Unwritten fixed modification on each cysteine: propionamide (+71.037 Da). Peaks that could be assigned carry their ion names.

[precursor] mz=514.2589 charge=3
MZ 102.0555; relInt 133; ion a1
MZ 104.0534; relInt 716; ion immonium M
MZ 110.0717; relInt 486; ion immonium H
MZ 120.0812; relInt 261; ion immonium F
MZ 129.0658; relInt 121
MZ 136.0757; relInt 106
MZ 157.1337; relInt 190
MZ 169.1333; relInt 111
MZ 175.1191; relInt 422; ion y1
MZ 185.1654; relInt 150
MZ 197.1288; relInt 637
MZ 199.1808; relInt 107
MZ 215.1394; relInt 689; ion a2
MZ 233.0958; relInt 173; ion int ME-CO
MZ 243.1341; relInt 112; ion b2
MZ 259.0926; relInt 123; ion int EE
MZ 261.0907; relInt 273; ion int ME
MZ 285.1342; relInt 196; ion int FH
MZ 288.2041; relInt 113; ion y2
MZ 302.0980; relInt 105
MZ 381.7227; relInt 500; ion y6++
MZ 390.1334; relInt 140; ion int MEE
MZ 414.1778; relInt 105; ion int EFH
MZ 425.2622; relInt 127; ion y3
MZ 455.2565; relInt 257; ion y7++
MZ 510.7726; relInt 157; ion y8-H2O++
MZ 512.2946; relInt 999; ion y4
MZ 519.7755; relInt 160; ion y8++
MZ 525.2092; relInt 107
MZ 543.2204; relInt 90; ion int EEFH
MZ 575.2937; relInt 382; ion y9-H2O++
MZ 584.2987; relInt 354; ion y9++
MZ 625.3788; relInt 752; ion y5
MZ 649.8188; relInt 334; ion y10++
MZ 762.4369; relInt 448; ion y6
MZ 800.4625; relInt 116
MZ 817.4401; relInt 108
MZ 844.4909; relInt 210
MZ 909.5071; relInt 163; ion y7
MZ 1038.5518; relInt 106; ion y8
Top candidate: ELMEEFHISHLR, 0.99
Monoisotopic mass: 1539.7504 Da | Bond coverage: 10 of 11 | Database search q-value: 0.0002 | Neutral mass: 1539.755 Da | Order not fixed by the main ion series: E1-L2

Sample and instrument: Digestion: trypsin. MS/MS acquired on Q Exactive.